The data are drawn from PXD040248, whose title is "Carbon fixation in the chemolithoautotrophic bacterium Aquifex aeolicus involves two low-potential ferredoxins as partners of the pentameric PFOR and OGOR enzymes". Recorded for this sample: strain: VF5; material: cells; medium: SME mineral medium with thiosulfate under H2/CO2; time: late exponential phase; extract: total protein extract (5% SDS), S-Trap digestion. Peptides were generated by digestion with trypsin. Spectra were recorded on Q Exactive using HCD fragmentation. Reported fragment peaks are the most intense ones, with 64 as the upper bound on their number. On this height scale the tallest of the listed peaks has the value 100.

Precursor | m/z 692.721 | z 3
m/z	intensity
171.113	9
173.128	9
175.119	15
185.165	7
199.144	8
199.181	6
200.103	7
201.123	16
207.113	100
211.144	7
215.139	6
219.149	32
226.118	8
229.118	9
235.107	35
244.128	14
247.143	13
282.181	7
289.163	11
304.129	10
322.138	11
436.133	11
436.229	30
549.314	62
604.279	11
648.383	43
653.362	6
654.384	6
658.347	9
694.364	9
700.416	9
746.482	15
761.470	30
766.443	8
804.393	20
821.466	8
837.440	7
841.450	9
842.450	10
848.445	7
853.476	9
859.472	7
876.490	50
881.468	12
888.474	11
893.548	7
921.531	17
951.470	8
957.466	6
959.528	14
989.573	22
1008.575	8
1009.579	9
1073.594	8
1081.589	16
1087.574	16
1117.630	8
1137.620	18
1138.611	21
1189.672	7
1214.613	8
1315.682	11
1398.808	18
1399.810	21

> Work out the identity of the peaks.
a2+ at 207.113, y4+ at 549.314, y7+ at 876.490, y5+ at 648.383, b2+ at 235.107, y3+ at 436.229, y6+ at 761.470, y8+ at 989.573, y12+ M+1 at 1399.810, y12+ at 1398.808, y16++ at 921.531, int(SL) at 201.123, b10+ at 1087.574, y1+ at 175.119, int(DK) at 244.128, b9+ at 959.528, y2+ at 289.163, b3+ at 322.138, b8+ at 888.474, b12+ at 1315.682, b3-H2O+ at 304.129, int(SL-CO) at 173.128, b12++ at 658.347, int(LD) at 229.118, y9+ at 1117.630, y14++ at 821.466, int(AQ) at 200.103, y7-NH3+ at 859.472, int(PIA) at 282.181, int(PI) at 211.144

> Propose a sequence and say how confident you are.
SFSLDKPIAQLDLVLFNR
Chance of being right: 99%
Probable second peptide in the scan: VFEDFPLYLLK, 2+, precursor 692.38. Ions: b2+ at 247.143, y6+ at 746.482, y7+ at 893.548, y8+ at 1008.575, y9+ at 1137.620